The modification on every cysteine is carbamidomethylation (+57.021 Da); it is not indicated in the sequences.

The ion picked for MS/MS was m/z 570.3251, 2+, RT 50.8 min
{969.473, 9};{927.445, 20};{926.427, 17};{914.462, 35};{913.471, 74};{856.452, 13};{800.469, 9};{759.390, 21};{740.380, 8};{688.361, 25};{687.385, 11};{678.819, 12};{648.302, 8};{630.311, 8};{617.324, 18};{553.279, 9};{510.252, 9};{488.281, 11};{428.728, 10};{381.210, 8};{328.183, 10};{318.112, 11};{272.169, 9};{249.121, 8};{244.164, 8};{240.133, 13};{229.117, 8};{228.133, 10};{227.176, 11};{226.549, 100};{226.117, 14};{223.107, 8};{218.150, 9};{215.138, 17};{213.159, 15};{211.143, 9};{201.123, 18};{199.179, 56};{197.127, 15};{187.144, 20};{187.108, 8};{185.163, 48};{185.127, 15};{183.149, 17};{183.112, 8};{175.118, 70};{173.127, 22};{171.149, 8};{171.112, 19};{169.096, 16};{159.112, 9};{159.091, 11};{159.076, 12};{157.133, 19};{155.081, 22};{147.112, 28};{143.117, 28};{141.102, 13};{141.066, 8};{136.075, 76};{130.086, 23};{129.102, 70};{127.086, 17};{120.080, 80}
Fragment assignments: y1 (175.12), y4 (488.28), y5 (617.32), y6 (688.36), y7 (759.39), y8 (856.45), y8 2+ (428.73), y9 (913.47), b2 (227.18), a2 (199.18), internal GPA (226.12), internal PAA (240.13)
Best hit: LIGPAAELAER (prob. 0.99)
Calculated monoisotopic mass: 1138.6346 Da
Mass error: +0.9 ppm
Matched intensity: 25%
Bonds covered: 7 of 10
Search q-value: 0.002
Stretches of unproven order: L8-E10

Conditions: Conditions of this sample: material: tomb wall material. The proteins underwent trypsin digestion. For these measurements the instrument was Orbitrap Exploris 480 and fragmentation was done by HCD.